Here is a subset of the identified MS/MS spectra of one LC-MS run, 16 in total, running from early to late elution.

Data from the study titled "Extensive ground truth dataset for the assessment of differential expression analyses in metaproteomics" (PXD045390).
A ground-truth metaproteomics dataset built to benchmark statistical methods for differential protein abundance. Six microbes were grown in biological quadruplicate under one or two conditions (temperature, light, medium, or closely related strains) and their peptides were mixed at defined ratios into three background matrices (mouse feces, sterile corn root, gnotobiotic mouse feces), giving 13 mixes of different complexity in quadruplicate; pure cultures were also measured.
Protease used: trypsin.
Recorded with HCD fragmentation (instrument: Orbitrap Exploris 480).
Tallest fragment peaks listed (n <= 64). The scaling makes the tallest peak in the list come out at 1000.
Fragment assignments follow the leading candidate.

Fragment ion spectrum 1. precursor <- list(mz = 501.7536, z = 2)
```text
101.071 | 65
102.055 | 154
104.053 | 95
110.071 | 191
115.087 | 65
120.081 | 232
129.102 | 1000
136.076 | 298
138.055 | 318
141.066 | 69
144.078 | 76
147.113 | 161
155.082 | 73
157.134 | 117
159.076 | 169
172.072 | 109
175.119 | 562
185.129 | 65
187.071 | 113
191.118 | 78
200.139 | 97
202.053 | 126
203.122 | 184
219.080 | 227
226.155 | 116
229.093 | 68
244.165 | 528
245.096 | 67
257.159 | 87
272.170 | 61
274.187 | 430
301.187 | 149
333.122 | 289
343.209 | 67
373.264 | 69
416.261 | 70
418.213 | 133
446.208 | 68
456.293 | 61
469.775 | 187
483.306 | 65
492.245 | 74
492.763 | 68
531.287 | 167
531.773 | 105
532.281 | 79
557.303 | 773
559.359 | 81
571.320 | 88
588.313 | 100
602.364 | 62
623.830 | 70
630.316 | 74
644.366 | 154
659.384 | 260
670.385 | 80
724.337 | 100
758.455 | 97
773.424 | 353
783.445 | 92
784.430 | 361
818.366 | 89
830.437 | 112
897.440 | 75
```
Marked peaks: y1 175.119, y2 274.187, y5 557.303, y6 670.385, y7 784.430, b2 219.080, b3 333.122, b4 446.208, y2-NH3 257.159, b2-CH4SO 155.082, a4 418.213, immonium M 104.053
Call: AM[Oxidation]NIPADVR 99%
Formula: C41H71N13O14S | Calculated monoisotopic mass: 1001.4964 Da | Precursor mass error: -3.8 ppm | Explained intensity: 30% | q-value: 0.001

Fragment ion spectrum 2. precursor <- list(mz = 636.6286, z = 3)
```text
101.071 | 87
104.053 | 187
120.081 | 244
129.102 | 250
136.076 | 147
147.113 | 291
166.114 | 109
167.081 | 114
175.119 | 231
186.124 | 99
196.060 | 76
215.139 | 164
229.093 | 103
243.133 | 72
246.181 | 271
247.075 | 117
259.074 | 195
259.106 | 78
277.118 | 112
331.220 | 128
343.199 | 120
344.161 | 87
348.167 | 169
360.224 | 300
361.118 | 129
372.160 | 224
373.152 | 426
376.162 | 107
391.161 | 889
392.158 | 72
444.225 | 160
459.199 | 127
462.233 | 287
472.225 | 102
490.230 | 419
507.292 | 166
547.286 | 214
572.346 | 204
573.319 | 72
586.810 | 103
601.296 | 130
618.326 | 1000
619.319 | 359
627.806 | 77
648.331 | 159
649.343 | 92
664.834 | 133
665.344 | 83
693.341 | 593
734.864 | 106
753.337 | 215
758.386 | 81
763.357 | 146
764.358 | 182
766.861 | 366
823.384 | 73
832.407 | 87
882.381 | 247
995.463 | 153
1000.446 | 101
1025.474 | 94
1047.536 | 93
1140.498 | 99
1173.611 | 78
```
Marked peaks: y1 175.119, y2 331.220, y2²⁺ 166.114, y12²⁺ 664.834, y13²⁺ 693.341, y14²⁺ 766.861, b4 229.093, b5 376.162, y11-NH3²⁺ 627.806, y14-CH4SO²⁺ 734.864, b6-CH4SO 459.199, a5 348.167, immonium Q 101.071, immonium M 104.053, immonium F 120.081
Call: GGGGFM[Oxidation]GGPGETQIEADRR 90%
Formula: C77H122N26O29S | Calculated monoisotopic mass: 1906.8592 Da | Precursor mass error: +2.5 ppm | Explained intensity: 23% | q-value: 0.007

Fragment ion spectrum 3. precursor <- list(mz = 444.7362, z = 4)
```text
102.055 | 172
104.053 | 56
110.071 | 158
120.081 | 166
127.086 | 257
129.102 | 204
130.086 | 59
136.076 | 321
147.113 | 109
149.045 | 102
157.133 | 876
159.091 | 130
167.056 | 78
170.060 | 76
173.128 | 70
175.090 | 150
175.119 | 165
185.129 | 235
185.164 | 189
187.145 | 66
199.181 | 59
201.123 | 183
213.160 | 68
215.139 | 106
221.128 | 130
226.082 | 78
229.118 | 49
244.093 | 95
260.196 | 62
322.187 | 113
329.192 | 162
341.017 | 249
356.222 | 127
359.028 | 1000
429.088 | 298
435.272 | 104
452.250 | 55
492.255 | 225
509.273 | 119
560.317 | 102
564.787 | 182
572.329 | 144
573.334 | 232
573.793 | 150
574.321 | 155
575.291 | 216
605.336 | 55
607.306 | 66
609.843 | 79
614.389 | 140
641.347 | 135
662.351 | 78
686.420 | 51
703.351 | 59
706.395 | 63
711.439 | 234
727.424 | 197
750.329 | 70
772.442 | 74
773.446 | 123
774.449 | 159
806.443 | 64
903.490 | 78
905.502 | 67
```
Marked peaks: y1 147.113, y2 260.196, y5 614.389, y6 711.439, y6²⁺ 356.222, y1-H2O 129.102, y1-NH3 130.086, a2 175.090, immonium E 102.055, immonium M 104.053, immonium Y 136.076
Call: AMDKDLYDLPPKELK 90%
Formula: C80H130N18O25S | Calculated monoisotopic mass: 1774.9175 Da | Precursor mass error: -1.0 ppm | Explained intensity: 17% | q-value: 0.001

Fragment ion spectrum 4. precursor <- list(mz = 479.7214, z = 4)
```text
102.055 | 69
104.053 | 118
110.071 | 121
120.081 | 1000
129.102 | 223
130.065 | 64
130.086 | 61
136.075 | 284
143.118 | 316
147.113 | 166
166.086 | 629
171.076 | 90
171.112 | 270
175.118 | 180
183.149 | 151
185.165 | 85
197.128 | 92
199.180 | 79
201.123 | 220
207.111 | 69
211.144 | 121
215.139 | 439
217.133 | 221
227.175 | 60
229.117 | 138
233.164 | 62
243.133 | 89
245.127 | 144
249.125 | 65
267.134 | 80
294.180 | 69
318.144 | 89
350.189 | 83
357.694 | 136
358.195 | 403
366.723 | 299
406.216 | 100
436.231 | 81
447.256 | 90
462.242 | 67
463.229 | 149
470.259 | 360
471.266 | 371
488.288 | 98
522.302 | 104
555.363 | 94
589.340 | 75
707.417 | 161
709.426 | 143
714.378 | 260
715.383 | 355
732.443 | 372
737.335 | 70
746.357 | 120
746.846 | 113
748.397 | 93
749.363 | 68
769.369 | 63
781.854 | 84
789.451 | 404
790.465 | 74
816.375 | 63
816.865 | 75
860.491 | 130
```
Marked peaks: y1 166.086, y2 267.134, b2 229.117, b15²⁺ 781.854, y2-H2O 249.125, b14-H2O²⁺ 737.335, b16-H2O²⁺ 816.375, b16-NH3²⁺ 816.865, a2 201.123, immonium H 110.071, immonium F 120.081
Call: LDGKDFHHGPWGSGASTF 90%
Formula: C87H118N24O26 | Calculated monoisotopic mass: 1914.8649 Da | Precursor mass error: -4.4 ppm | Explained intensity: 23% | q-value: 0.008

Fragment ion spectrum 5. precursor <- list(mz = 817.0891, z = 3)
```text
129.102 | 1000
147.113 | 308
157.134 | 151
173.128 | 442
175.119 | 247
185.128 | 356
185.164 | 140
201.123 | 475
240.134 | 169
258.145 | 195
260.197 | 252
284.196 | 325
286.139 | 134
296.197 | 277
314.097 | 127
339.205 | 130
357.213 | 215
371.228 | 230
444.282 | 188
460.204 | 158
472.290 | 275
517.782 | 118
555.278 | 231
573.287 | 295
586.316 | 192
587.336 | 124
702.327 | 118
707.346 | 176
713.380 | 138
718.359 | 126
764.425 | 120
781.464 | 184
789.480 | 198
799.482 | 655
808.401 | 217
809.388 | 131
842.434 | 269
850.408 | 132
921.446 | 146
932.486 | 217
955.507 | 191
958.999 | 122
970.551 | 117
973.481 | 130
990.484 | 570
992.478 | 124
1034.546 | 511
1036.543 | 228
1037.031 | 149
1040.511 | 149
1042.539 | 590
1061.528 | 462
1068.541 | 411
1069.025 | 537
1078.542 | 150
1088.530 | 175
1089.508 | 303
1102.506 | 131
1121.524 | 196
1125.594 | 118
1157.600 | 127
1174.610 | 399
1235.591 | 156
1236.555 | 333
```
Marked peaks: y1 147.113, y10 1034.546, y10²⁺ 517.782, y11²⁺ 586.316, y18²⁺ 990.484, y20²⁺ 1068.541, b2 201.123, b4 371.228, y1-H2O 129.102, y10-CH4SO 970.551, b3-H2O 296.197, a2 173.128, internal-SIG-H2O 240.134, internal-SIG 258.145, internal-SIGV 357.213
Call: LSIGVDSNQNHLHPGSVLTSM[Oxidation]VK 90%
Formula: C104H173N31O35S | Calculated monoisotopic mass: 2448.2431 Da | Precursor mass error: +1.0 ppm | Explained intensity: 33% | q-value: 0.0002

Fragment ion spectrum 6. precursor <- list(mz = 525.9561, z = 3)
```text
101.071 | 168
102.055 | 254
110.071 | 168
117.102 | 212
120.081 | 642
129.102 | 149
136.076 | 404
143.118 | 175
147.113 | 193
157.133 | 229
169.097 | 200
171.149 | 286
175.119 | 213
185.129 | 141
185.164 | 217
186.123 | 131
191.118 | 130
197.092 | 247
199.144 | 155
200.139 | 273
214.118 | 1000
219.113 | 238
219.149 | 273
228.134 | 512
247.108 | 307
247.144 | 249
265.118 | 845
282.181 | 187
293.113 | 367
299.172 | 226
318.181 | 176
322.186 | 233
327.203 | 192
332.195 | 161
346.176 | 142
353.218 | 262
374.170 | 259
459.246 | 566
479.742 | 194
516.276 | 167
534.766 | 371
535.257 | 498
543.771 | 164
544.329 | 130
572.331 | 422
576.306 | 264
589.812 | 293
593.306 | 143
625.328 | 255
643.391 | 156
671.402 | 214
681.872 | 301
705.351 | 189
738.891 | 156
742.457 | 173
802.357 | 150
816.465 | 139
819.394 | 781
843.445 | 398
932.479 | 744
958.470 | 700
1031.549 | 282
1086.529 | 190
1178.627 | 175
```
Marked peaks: y1 147.113, y5 576.306, y6 705.351, y7 819.394, y8 932.479, y9 1031.549, y9²⁺ 516.276, y10 1178.627, y10²⁺ 589.812, y11²⁺ 625.328, y12²⁺ 681.872, y13²⁺ 738.891, b2 214.118, b3 327.203, y1-H2O 129.102, b2-NH3 197.092, a2 186.123, internal-NLA 299.172, internal-AFV 318.181, internal-LAF 332.195, immonium E 102.055, immonium F 120.081
Call: VNLAFVINEGDRTK 99%
Formula: C69H114N20O22 | Calculated monoisotopic mass: 1574.8417 Da | Precursor mass error: +3.1 ppm | Explained intensity: 38% | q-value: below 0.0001

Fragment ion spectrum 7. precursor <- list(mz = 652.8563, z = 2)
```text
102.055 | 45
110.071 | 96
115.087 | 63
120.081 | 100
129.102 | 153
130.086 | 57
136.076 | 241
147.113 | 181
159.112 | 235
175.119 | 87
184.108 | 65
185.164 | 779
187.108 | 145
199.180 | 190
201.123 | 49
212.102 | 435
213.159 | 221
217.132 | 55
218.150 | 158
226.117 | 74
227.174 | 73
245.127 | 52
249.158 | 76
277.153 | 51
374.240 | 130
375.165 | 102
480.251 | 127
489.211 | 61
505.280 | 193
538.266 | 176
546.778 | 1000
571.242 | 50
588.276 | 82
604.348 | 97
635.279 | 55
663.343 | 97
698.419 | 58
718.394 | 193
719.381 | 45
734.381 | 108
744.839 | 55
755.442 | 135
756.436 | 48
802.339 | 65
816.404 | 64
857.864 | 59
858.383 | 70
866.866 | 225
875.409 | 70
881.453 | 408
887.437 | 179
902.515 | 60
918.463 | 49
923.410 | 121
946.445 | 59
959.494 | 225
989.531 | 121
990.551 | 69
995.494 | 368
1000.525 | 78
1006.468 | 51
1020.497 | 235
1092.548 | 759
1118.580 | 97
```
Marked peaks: y1 147.113, y2 218.150, y4 374.240, y5 505.280, y6 604.348, y7 718.394, y8 881.453, y9 995.494, y10 1092.548, y10²⁺ 546.778, b2 213.159, y1-H2O 129.102, y1-NH3 130.086, y2-NH3 201.123, y10-NH3²⁺ 538.266, a2 185.164, internal-PN-CO 184.108, internal-PN 212.102, internal-PNY 375.165, internal-PNYN 489.211, internal-PNYNV 588.276, immonium Y 136.076
Call: VIPNYNVMGVAK 99%
Formula: C59H97N15O16S | Calculated monoisotopic mass: 1303.6958 Da | Precursor mass error: +1.7 ppm | Explained intensity: 60% | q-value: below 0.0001
Further peaks fit a co-eluting peptide: IHPGTFYALPQAPQQYK (3+, m/z 653.67): y5 663.343, y6 734.381, b7 816.404, b8 887.437, y8 959.494, b9 1000.525

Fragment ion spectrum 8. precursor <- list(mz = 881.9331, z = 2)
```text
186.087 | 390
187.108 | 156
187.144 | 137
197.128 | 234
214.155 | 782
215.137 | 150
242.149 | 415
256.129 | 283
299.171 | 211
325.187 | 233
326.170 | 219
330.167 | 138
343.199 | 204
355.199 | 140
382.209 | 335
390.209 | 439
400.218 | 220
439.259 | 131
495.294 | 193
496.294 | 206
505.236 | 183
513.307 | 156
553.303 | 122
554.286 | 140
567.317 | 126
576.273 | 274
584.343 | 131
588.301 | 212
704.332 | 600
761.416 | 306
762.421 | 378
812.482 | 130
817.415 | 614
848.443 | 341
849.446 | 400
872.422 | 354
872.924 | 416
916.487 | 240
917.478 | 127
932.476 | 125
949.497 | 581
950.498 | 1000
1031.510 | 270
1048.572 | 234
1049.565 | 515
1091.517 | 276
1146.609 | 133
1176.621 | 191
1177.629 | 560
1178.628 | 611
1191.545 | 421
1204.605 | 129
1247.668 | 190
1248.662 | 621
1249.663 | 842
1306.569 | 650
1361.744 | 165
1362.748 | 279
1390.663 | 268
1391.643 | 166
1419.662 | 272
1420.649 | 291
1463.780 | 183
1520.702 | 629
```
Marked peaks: y4 390.209, y5 505.236, y6 576.273, y7 704.332, y8 817.415, y9 916.487, y10 1031.510, y11 1191.545, y12 1306.569, y13 1419.662, y14 1520.702, b2 242.149, b3 343.199, b3-H2O 325.187, b3-NH3 326.170, b4-NH3 439.259, b5-H2O 553.303, b5-NH3 554.286, a2 214.155, parent-H2O²⁺ 872.422, internal-TLD 330.167, parent-H2O²⁺ 13C 872.924
Call: QITLDC[Carbamidomethyl]DVIQADGGTR isolated at M+1 90%
Formula: C71H120N22O28S | Calculated monoisotopic mass: 1760.8363 Da | Explained intensity: 39%
Further peaks fit a co-eluting peptide: ANITLAQVTSPTSVTTR (2+, m/z 880.48): b2 186.087, b3 299.171, b4 400.218, b6 584.343, y7 761.416, y8 848.443, y9 949.497, y11 1176.621

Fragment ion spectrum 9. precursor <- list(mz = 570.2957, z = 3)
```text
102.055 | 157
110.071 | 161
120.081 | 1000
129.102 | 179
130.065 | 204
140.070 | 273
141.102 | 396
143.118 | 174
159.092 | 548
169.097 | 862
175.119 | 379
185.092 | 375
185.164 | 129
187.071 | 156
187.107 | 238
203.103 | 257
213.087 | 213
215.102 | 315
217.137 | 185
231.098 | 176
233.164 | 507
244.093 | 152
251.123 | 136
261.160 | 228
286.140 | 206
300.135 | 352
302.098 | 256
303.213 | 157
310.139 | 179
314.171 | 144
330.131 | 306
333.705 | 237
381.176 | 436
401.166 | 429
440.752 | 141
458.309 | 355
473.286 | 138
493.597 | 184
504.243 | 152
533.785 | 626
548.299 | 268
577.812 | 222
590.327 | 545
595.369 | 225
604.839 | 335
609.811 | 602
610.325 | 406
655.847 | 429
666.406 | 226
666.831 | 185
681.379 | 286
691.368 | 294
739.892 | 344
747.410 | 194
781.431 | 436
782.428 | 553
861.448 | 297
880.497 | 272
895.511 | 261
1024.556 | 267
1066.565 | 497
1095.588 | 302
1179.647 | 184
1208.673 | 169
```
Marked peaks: y1 175.119, y4 458.309, y5 595.369, y6 666.406, y6²⁺ 333.705, y7 781.431, y8 880.497, y8²⁺ 440.752, y10 1066.565, y10²⁺ 533.785, y11 1179.647, y11²⁺ 590.327, y12²⁺ 655.847, y13²⁺ 691.368, y14²⁺ 739.892, y14³⁺ 493.597, b2 231.098, b2-H2O 213.087, b3-H2O 310.139, b4-H2O 381.176, a1 102.055, a2 203.103, internal-GEV 286.140, internal-PAM 300.135, immonium H 110.071
Call: ETPAMLGEVDAHGLIR 99%
Formula: C73H121N21O24S | Calculated monoisotopic mass: 1707.8614 Da | Precursor mass error: +2.3 ppm | Explained intensity: 39% | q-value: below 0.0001
Further peaks fit a co-eluting peptide: VDDAVLAELTAHQAVR (3+, m/z 569.97): b2 215.102, b3 330.131, b4 401.166, y4 473.286, y6 681.379, y7 782.428, y8 895.511, y9 1024.556, y10 1095.588, y11 1208.673

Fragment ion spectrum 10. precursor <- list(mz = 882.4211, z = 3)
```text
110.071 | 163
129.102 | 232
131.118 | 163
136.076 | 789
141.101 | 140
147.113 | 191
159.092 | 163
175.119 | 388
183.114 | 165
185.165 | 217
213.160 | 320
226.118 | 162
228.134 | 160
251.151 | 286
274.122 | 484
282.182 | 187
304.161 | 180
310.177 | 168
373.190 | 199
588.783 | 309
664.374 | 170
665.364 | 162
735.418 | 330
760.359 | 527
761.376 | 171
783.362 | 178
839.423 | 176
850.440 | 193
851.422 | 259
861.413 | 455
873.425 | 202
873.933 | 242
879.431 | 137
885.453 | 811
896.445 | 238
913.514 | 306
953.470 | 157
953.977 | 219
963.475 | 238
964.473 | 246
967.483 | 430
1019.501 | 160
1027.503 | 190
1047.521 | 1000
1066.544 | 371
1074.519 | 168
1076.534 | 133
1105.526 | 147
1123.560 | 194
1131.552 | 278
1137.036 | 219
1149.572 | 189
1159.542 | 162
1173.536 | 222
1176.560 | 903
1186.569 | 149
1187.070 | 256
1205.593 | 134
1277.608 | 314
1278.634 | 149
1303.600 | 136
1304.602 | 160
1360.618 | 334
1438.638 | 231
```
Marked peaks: y1 175.119, y9 885.453, y16²⁺ 839.423, y18²⁺ 953.470, y21²⁺ 1137.036, y22²⁺ 1186.569, b2 274.122, b3 373.190, internal-LPA 282.182, immonium H 110.071, immonium Y 136.076, y18²⁺ 13C 953.977, y22²⁺ 13C 1187.070
Call: IC[Carbamidomethyl]VGYM[Oxidation]LDGEQIDHLPASQGAQAR 90%
Formula: C111H177N33O38S2 | Calculated monoisotopic mass: 2644.2374 Da | Precursor mass error: +1.5 ppm | Explained intensity: 25% | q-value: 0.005
Further peaks fit a co-eluting peptide: HLIASAAAWGGNPDKDASYLNVTPANNDGNAIYK (4+, m/z 882.94): y1 147.113, b2 251.151, y2 310.177, b7 664.374, y6 665.364, b8 735.418, b12 1149.572, y11 1176.560, y12 1277.608

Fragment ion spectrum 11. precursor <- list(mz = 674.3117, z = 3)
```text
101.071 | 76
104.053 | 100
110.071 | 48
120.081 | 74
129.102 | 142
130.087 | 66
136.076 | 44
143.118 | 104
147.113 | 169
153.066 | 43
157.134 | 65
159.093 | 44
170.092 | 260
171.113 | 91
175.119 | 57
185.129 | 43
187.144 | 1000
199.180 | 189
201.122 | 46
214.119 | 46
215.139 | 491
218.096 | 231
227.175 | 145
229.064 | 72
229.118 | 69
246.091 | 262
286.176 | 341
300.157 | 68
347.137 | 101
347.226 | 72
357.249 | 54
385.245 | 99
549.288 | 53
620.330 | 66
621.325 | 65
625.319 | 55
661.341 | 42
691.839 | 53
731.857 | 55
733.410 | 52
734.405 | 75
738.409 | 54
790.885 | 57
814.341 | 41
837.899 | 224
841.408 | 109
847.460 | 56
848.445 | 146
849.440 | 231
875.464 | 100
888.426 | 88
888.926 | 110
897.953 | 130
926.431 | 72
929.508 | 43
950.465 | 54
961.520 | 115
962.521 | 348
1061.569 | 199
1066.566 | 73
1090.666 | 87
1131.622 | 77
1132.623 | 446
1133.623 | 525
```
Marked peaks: y1 147.113, y3 347.226, y5 625.319, y6 738.409, y7 875.464, y11²⁺ 731.857, y13²⁺ 837.899, y14²⁺ 888.426, b2 246.091, b3 347.137, y1-H2O 129.102, y1-NH3 130.087, b2-NH3 229.064, a2 218.096, immonium Q 101.071, immonium M 104.053, immonium H 110.071, immonium Y 136.076, immonium W 159.093, y14²⁺ 13C 888.926
Call: NMTPDSWQWHLYDTVK 99%
Formula: C92H129N23O27S | Calculated monoisotopic mass: 2019.9149 Da | Precursor mass error: -0.8 ppm | Explained intensity: 25% | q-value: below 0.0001
Further peaks fit a co-eluting peptide: TIAVLDLATETAK (2+, m/z 673.38): b2 215.139, b3 286.176, b4 385.245, y5 549.288, y6 620.330, y7 733.410, y9 961.520, y11 1131.622

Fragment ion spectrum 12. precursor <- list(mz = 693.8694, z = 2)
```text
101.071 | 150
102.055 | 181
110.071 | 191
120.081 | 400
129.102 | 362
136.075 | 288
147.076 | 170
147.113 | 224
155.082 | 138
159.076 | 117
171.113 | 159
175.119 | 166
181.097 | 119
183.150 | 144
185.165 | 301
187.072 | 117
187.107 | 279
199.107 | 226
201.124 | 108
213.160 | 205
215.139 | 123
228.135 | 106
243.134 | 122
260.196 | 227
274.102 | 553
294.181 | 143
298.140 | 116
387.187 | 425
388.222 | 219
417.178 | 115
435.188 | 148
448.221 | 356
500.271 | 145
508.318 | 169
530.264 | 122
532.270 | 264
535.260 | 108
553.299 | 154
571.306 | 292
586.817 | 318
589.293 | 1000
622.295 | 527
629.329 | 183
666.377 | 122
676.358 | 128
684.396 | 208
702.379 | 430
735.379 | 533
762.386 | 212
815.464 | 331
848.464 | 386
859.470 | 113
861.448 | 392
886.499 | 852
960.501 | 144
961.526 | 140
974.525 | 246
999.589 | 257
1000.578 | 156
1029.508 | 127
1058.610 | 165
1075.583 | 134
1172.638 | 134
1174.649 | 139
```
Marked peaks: y1 147.113, y4 388.222, y5 535.260, y7 762.386, y8 861.448, y9 974.525, y10 1075.583, y11 1172.638, y11²⁺ 586.817, y1-H2O 129.102, a2 187.107
Call: DVPTIVNLM[Oxidation]PSGK 90%
Formula: C60H103N15O20S | Calculated monoisotopic mass: 1385.7225 Da | Precursor mass error: +1.3 ppm | Explained intensity: 17% | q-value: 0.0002
Further peaks fit a co-eluting peptide: SGELIALLGPSGSGK (2+, m/z 693.38): b3 274.102, b4 387.187, b5 500.271, y6 532.270, b6 571.306, y7 589.293, b7 684.396, y8 702.379, y9 815.464, y10 886.499, y11 999.589

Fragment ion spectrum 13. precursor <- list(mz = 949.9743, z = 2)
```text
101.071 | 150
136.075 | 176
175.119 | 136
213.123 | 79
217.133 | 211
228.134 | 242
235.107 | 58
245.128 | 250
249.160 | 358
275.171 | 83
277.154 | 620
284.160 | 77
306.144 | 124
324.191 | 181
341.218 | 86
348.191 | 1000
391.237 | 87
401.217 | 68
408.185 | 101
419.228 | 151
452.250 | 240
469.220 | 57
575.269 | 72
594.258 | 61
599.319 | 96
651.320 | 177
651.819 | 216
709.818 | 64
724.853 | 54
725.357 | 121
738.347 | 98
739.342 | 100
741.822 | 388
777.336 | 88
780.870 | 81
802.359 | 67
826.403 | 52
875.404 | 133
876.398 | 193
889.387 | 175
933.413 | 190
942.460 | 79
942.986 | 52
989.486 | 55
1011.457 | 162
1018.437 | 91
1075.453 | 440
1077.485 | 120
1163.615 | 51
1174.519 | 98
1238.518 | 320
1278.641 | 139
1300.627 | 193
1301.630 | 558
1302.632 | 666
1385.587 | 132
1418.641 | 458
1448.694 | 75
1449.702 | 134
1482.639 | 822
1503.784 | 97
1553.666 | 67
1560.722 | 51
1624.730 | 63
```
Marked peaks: y1 175.119, y3 401.217, y6 738.347, y7 875.404, y11 1300.627, b3 324.191, b4 452.250, b5 599.319, immonium Q 101.071, immonium Y 136.075
Call: [Gln->pyro-Glu]-QIVQFPQSIHYSSPER 90%
Formula: C86H127N23O26 | Calculated monoisotopic mass: 1897.9323 Da | Precursor mass error: +0.9 ppm | Explained intensity: 12% | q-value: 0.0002
Further peaks fit a co-eluting peptide: LYAAPFYGESSM[Oxidation]VMYR (2+, m/z 950.93): b2 277.154, b3 348.191, b4 419.228, y3 469.220, y6 802.359, y7 889.387, y8 1018.437, y9 1075.453, y10 1238.518, y11 1385.587, y12 1482.639, y13 1553.666

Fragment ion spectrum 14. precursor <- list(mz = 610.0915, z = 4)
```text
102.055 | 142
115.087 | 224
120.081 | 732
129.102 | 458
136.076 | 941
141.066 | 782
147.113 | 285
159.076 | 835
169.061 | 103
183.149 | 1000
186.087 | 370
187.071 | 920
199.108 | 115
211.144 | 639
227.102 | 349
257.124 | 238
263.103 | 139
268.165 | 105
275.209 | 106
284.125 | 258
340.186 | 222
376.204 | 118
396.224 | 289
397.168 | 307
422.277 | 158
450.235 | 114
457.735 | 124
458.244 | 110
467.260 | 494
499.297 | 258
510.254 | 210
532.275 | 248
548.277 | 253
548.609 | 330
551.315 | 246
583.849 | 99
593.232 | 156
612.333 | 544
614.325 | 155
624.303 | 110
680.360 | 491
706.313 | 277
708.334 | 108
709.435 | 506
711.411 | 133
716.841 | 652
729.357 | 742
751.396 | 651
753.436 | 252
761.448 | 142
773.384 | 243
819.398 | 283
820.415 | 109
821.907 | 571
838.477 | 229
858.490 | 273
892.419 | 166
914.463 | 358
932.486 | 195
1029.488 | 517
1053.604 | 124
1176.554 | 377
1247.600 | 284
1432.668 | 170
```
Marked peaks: y5 499.297, y7 709.435, y8 838.477, y10 1053.604, y11²⁺ 583.849, y14²⁺ 753.436, b5 593.232, b6 706.313, b7 819.398, b8 932.486, b8-H2O 914.463, b8-H2O²⁺ 457.735, immonium E 102.055
Call: NPDEHIILPEIISKEPLGPAVR 90%
Formula: C110H181N29O33 | Calculated monoisotopic mass: 2436.3377 Da | Precursor mass error: -0.3 ppm | Explained intensity: 14% | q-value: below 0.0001
Further peaks fit a co-eluting peptide: ADPLGQAFDYAEEFKK (3+, m/z 610.30): y1 147.113, b2 187.071, y2 275.209, b3 284.125, y3 422.277, y4 551.315, y5 680.360, y6 751.396, y8 1029.488, y9 1176.554, y10 1247.600, y12 1432.668

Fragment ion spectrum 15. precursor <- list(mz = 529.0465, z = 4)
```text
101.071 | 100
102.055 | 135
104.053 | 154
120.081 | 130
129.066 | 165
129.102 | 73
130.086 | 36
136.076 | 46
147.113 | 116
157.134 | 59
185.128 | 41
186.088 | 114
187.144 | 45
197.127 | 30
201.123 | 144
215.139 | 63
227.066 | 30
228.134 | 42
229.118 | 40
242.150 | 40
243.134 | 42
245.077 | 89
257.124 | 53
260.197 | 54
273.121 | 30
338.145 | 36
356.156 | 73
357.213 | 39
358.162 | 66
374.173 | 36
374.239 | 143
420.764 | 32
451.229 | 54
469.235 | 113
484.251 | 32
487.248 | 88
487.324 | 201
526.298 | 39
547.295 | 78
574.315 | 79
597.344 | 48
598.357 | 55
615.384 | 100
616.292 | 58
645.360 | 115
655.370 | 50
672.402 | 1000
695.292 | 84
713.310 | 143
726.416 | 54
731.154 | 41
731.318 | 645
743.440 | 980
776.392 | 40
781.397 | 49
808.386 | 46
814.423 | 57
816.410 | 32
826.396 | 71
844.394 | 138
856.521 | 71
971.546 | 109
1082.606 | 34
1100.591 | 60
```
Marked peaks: y1 147.113, y5 574.315, y6 645.360, y7 776.392, b3 357.213, b9 1082.606, b10²⁺ 598.357, y1-H2O 129.102, y1-NH3 130.086, y9-NH3²⁺ 451.229, a1 102.055, immonium Q 101.071, immonium M 104.053
Call: EKVIDREIVLAAMADAIQK 90%
Formula: C92H161N25O29S | Calculated monoisotopic mass: 2112.1613 Da | Precursor mass error: -2.1 ppm | Explained intensity: 15% | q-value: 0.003
Further peaks fit a co-eluting peptide: AGGSTLEDIAGQLNLK (3+, m/z 529.62): b2 129.066, b3 186.088, y2 260.197, b4 273.121, y3 374.239, b6 487.248, y4 487.324, y5 615.384, b7 616.292, y6 672.402, b8 731.318, y7 743.440, y8 856.521, y9 971.546, y10 1100.591

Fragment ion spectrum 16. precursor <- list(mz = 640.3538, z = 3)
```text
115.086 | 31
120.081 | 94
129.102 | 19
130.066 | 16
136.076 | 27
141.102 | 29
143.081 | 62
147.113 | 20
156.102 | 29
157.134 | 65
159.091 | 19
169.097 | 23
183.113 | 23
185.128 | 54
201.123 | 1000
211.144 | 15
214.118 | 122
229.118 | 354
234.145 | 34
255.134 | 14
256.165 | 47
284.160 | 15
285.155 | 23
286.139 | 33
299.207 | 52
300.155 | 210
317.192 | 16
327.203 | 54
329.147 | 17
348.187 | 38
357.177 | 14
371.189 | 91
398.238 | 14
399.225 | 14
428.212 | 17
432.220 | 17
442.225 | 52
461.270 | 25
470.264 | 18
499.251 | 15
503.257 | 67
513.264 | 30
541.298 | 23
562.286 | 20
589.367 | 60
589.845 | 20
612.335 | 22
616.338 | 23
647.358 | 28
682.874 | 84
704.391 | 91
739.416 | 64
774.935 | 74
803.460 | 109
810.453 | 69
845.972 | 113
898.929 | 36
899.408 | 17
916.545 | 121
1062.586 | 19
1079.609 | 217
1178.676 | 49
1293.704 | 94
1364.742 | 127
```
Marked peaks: y1 147.113, y2 234.145, y3 348.187, y4 461.270, y5 589.367, y6 704.391, y7 803.460, y8 916.545, y9 1079.609, y10 1178.676, y10²⁺ 589.845, y11 1293.704, y11²⁺ 647.358, y12 1364.742, y12²⁺ 682.874, y13²⁺ 739.416, y14²⁺ 774.935, y15²⁺ 810.453, y16²⁺ 845.972, b2 229.118, b3 300.155, b4 371.189, b5 442.225, y1-H2O 129.102, y9-NH3 1062.586, a2 201.123, internal-AA-CO 115.086, internal-AA 143.081, internal-IA-CO 157.134, internal-IA 185.128, internal-AAA 214.118, internal-IAA 256.165, internal-ADV 286.139, internal-IAAA 327.203, internal-IADV 399.225, immonium Y 136.076
Call: DIAAAIADVYLVDKLNSK 99%
Formula: C86H143N21O28 | Calculated monoisotopic mass: 1918.0411 Da | Precursor mass error: -0.8 ppm | Explained intensity: 84% | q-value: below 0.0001